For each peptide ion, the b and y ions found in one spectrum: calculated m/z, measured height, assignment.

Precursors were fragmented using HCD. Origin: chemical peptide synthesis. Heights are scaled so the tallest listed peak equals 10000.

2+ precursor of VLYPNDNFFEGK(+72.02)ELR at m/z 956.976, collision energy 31
<peaks>
175.1190; 3679 "y1"
213.1598; 10000 "b2"
288.2030; 2837 "y2"
376.2231; 662 "b3"
417.2456; 2018 "y3"
473.2758; 170 "b4"
549.2849; 17 "y8^2"
587.3188; 122 "b5"
617.3617; 846 "y4"
674.3832; 5815 "y5"
702.3457; 568 "b6"
720.8413; 143 "y11^2"
769.3677; 6523 "y12^2"
803.4258; 3901 "y6"
816.3887; 72 "b7"
850.8994; 4675 "y13^2"
869.9198; 315 "b14^2"
950.4942; 7637 "y7"
963.4570; 186 "b8"
1097.5626; 3101 "y8"
1110.5255; 35 "b9"
1211.6055; 2817 "y9"
1326.6324; 2494 "y10"
1440.6754; 2983 "y11"
1496.7056; 18 "b12"
1537.7281; 7432 "y12"
1700.7915; 786 "y13"
1813.8755; 54 "y14"
</peaks>

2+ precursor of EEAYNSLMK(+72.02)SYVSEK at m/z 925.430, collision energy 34
<peaks>
147.1128; 9351 "y1"
259.0925; 9219 "b2"
276.1554; 2896 "y2"
330.1296; 5649 "b3"
363.1874; 10000 "y3"
462.2558; 6641 "y4"
625.3192; 5020 "y5"
712.3512; 9917 "y6"
787.8558; 2869 "b13^2"
852.3771; 4319 "b14^2"
912.4673; 7197 "y7"
1043.5078; 7388 "y8"
1156.5918; 4846 "y9"
1243.6239; 5361 "y10"
1357.6667; 6250 "y11"
</peaks>

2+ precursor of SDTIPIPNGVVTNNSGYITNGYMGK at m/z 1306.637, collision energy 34
<peaks>
203.0663; 2590 "b2"
204.1343; 3203 "y2"
304.1139; 9434 "b3"
335.1747; 4197 "y3"
514.2507; 2388 "b5"
555.2595; 5234 "y5"
669.3025; 2622 "y6"
770.3502; 3325 "y7"
859.4143; 1857 "y16^2"
1308.6794; 10000 "b13"
</peaks>

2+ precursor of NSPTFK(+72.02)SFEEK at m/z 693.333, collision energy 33
<peaks>
147.1128; 3672 "y1"
202.0822; 3237 "b2"
276.1554; 3269 "y2"
299.1350; 732 "b3"
400.1827; 327 "b4"
405.1980; 1667 "y3"
493.7451; 732 "y7^2"
547.2511; 267 "b5"
552.2664; 2417 "y4"
592.7953; 9370 "y9^2"
639.2985; 8120 "y5"
839.4146; 7227 "y6"
986.4829; 9219 "y7"
1087.5306; 9185 "y8"
1184.5834; 10000 "y9"
</peaks>

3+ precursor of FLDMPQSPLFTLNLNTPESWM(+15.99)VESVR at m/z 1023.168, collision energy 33
<peaks>
175.1190; 2544 "y1"
261.1598; 2322 "b2"
274.1874; 282 "y2"
361.2194; 2037 "y3"
376.1867; 10000 "b3"
490.2620; 1382 "y4"
507.2272; 385 "b4"
589.3304; 1727 "y5"
618.2899; 1945 "y10^2"
668.8137; 457 "y11^2"
732.3385; 451 "b6"
736.3658; 1241 "y6"
819.3705; 538 "b7"
916.4233; 358 "b8"
922.4451; 1036 "y7"
946.4645; 1166 "y16^2"
1009.4772; 2018 "y8"
1029.5073; 553 "b9"
1138.5198; 917 "y9"
1176.5758; 551 "b10"
1232.6124; 315 "y21^2"
1235.5725; 6436 "y10"
1277.6234; 566 "b11"
1336.6201; 1338 "y11"
1390.7075; 374 "b12"
1450.6631; 1478 "y12"
</peaks>

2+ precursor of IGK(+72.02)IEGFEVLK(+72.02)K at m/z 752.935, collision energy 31
<peaks>
147.1128; 3521 "y1"
171.1128; 2991 "b2"
347.2289; 2881 "y2"
371.2289; 10000 "b3"
409.2263; 764 "b7^2"
460.3130; 2212 "y3"
484.3130; 681 "b4"
559.3813; 661 "y4"
567.8239; 131 "y9^2"
667.8820; 93 "y10^2"
688.4240; 841 "y5"
817.4454; 395 "b7"
835.4924; 881 "y6"
892.5139; 3003 "y7"
1021.5565; 4797 "y8"
1045.5564; 64 "b9"
1134.6405; 2394 "y9"
1158.6405; 61 "b10"
1334.7566; 245 "y10"
1391.7781; 706 "y11"
</peaks>

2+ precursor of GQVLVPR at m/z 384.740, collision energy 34
<peaks>
175.1190; 7300 "y1"
186.0873; 9482 "b2"
272.1717; 9946 "y2"
285.1557; 839 "b3"
371.2401; 3440 "y3"
484.3242; 10000 "y4"
583.3926; 8906 "y5"
</peaks>

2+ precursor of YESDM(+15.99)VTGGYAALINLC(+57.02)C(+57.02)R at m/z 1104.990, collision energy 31
<peaks>
175.1190; 10000 "y1"
293.1132; 2474 "b2"
495.1722; 8848 "b4"
642.2076; 3794 "b5"
722.3073; 4104 "y5"
741.2760; 962 "b6"
835.3913; 251 "y6"
842.3237; 833 "b7"
948.4753; 533 "y7"
956.3666; 785 "b9"
1019.5125; 430 "y8"
1119.4299; 466 "b10"
1190.4670; 900 "b11"
1261.5042; 1172 "b12"
1367.6559; 4104 "y12"
1374.5883; 243 "b13"
1468.7035; 795 "y13"
1567.7720; 96 "y14"
</peaks>

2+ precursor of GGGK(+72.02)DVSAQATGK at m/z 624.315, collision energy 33
<peaks>
115.0502; 192 "b2"
147.1128; 636 "y1"
172.0717; 381 "b3"
204.1343; 1824 "y2"
305.1819; 3118 "y3"
372.1878; 1781 "b4"
376.2191; 2795 "y4"
487.2147; 1531 "b5"
504.2776; 1232 "y5"
538.7828; 500 "y10^2"
575.3148; 2231 "y6"
586.2831; 829 "b6"
662.3468; 8594 "y7"
673.3151; 300 "b7"
744.3522; 116 "b8"
761.4152; 4341 "y8"
872.4108; 78 "b9"
876.4421; 10000 "y9"
943.4479; 102 "b10"
1044.4956; 75 "b11"
1076.5582; 276 "y10"
</peaks>

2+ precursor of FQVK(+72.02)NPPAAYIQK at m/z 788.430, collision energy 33
<peaks>
147.1128; 2778 "y1"
275.1714; 1027 "y2"
276.1343; 10000 "b2"
375.2027; 2561 "b3"
388.2554; 782 "y3"
444.2529; 266 "y8^2"
513.2744; 991 "b9^2"
551.3188; 1447 "y4"
622.3559; 767 "y5"
689.3617; 1142 "b5"
790.4457; 1814 "y7"
887.4985; 9082 "y8"
1001.5414; 2081 "y9"
1201.6576; 619 "y10"
1300.7260; 342 "y11"
</peaks>

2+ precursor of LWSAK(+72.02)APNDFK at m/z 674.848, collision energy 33
<peaks>
147.1128; 1035 "y1"
294.1812; 1866 "y2"
300.1707; 3247 "b2"
387.2027; 648 "b3"
409.2082; 804 "y3"
446.2322; 143 "y7^2"
458.2398; 107 "b4"
481.7507; 137 "y8^2"
523.2511; 496 "y4"
525.2667; 91 "y9^2"
620.3038; 10000 "y5"
658.3559; 290 "b5"
691.3409; 5488 "y6"
891.4570; 2323 "y7"
962.4942; 2047 "y8"
1049.5262; 8447 "y9"
1235.6055; 326 "y10"
</peaks>

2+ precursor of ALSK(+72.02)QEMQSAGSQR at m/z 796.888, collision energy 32
<peaks>
175.1190; 2382 "y1"
185.1284; 4229 "b2"
272.1605; 803 "b3"
303.1775; 959 "y2"
390.2096; 1326 "y3"
432.7032; 39 "y8^2"
447.2310; 3916 "y4"
472.2766; 170 "b4"
497.2245; 31 "y9^2"
518.2681; 2844 "y5"
538.2581; 57 "b9^2"
561.2538; 140 "y10^2"
600.3351; 981 "b5"
605.3002; 7085 "y6"
661.3119; 439 "y11^2"
704.8279; 288 "y12^2"
729.3777; 616 "b6"
733.3588; 5015 "y7"
860.4182; 140 "b7"
864.3992; 6455 "y8"
988.4768; 241 "b8"
993.4418; 10000 "y9"
1075.5088; 45 "b9"
1121.5004; 8452 "y10"
1290.5995; 42 "b12"
1321.6165; 1119 "y11"
1408.6486; 2325 "y12"
</peaks>

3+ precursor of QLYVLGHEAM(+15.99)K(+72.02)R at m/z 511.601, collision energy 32
<peaks>
175.1190; 3801 "y1"
242.1499; 2666 "b2"
297.1574; 253 "y4^2"
375.2350; 1248 "y2"
405.2133; 1809 "b3"
406.2267; 496 "b7^2"
430.2082; 4167 "y6^2"
458.7189; 7178 "y7^2"
504.2816; 3027 "b4"
506.2665; 4485 "b9^2"
515.2609; 10000 "y8^2"
522.2704; 1685 "y3"
564.7952; 5605 "y9^2"
579.7842; 501 "b10^2"
593.3076; 4844 "y4"
646.3268; 4404 "y10^2"
702.8688; 608 "y11^2"
722.3502; 4788 "y5"
811.4461; 267 "b7"
859.4091; 580 "y6"
916.4305; 1691 "y7"
1029.5146; 526 "y8"
1128.5830; 199 "y9"
</peaks>